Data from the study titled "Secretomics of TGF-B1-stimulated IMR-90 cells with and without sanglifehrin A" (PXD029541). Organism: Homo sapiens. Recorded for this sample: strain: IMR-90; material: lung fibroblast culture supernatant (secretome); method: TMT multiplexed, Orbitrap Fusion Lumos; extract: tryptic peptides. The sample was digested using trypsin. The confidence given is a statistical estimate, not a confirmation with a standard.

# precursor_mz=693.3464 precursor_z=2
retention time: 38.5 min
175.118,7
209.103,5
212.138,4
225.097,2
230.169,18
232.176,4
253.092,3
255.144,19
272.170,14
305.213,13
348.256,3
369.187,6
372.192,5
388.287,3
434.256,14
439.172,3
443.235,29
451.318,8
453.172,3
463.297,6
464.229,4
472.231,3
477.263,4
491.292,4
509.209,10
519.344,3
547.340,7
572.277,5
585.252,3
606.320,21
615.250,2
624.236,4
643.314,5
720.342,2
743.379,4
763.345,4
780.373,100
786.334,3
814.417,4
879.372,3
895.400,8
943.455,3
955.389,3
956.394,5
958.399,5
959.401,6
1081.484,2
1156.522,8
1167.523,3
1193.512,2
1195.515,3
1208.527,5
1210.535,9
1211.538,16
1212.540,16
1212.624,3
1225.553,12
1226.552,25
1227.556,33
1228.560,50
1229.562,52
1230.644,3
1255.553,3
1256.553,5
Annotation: 175.118 -> y1, 255.144 -> y2-NH3, 272.170 -> y2, 305.213 -> whole tag, 369.187 -> y3-NH3, 443.235 -> y4, 453.172 -> internal-DHAE, 463.297 -> a1, 472.231 -> b5^2, 491.292 -> b1, 572.277 -> y5, 606.320 -> b2, 643.314 -> y6, 743.379 -> b3, 763.345 -> y7-NH3, 780.373 -> y7, 814.417 -> b4, 895.400 -> y8, 943.455 -> b5
Possible sequences:
1. (+304.21)-WDHAEGNPR (99%)
Modifications: a TMTpro tag on the N-terminus | Formula: C54[13C]7H89N17[15N]2O18 | Calculated monoisotopic mass: 1384.6809 Da | Mass error: -1.9 ppm | Matched intensity: 40% | Bond coverage: 7 of 8 | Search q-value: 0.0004 | Species: Homo sapiens | Neutral mass: 1384.678 Da